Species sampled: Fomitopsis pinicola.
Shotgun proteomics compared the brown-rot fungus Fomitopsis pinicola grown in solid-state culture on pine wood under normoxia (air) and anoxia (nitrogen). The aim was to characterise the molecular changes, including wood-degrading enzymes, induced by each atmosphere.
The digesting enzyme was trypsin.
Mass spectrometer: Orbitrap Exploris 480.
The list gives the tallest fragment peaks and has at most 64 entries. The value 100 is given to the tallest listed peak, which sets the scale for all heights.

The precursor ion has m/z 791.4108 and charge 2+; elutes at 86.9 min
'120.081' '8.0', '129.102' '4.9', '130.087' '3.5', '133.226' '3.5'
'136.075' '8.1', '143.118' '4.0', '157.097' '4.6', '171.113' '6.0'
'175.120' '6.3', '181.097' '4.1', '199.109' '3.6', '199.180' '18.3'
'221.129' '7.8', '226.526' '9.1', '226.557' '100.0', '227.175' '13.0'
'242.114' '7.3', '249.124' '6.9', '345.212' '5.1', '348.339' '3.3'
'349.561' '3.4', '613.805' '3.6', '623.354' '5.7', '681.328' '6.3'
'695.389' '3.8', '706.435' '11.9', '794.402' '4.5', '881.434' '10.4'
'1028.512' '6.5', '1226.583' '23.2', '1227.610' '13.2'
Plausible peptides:
- LLEPTFSLETFER 99%
Chemical formula: C73H112N16O23 | Monoisotopic mass: 1580.8086 Da | Precursor error: -1.0 ppm | Backbone bonds with an ion: 7 of 12 | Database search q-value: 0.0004 | Observed mass: 1580.807 Da | Residues the ladder does not order: P4-T5, E9-E12
Fragment assignments: y10 (1226.583); a2 (199.180); b2 (227.175); y7 (881.434); immonium F (120.081); y8 (1028.512); y5 (681.328); y1 (175.120); y6 (794.402); y10(2+) (613.805)